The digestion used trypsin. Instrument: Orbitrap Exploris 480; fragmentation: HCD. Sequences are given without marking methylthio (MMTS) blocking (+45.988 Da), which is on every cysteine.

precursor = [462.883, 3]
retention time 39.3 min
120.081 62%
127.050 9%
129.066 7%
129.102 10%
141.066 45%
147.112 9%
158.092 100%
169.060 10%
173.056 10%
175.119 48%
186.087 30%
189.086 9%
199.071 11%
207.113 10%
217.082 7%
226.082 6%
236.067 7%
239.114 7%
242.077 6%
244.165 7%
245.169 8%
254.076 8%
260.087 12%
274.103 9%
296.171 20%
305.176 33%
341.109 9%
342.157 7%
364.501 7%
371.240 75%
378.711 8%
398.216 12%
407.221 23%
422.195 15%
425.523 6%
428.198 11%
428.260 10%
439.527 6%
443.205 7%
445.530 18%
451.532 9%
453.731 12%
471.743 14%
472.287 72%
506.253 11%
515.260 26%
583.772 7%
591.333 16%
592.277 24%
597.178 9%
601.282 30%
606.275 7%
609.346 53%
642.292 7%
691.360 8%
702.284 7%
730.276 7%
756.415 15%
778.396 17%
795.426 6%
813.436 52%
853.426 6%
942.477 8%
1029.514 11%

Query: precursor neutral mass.
1385.627 Da = 3 × (m/z − 1.00728).

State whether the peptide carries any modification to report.
Negative.

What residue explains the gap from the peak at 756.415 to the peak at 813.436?
gap=57.021; residue=glycine (G); residue mass=57.021

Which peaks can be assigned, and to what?
175.119: y1 | 371.240: y3 | 472.287: y4 | 609.346: y5 | 305.176: y5^2 | 756.415: y6 | 378.711: y6^2 | 813.436: y7 | 407.221: y7^2 | 942.477: y8 | 471.743: y8^2 | 1029.514: y9 | 515.260: y9^2 | 601.282: y11^2 | 186.087: b2 | 591.333: y5-H2O | 296.171: y5-H2O^2 | 795.426: y7-H2O | 398.216: y7-H2O^2 | 506.253: y9-H2O^2 | 592.277: y11-H2O^2 | 169.060: b2-NH3 | 226.082: b3-NH3 | 341.109: b4-NH3 | 158.092: a2 | 129.066: internal AG | 173.056: internal GD | 189.086: internal SE-CO | 199.071: internal SE-H2O | 217.082: internal SE | 239.114: internal HT | 242.077: internal GDS-H2O | 260.087: internal GDS | 274.103: internal SEG | 342.157: internal GFH | 443.205: internal GFHT | 120.081: immonium F

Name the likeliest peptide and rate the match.
* NAGDSEGFHTPVR - confident

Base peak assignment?
m/z 158.092 is identified as a2, representing the first 2 residues (NA), charge 1+, minus CO.

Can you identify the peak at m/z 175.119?
m/z 175.119 is due to y1, that is, the last residue (R), charge 1+.

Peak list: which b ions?
b2.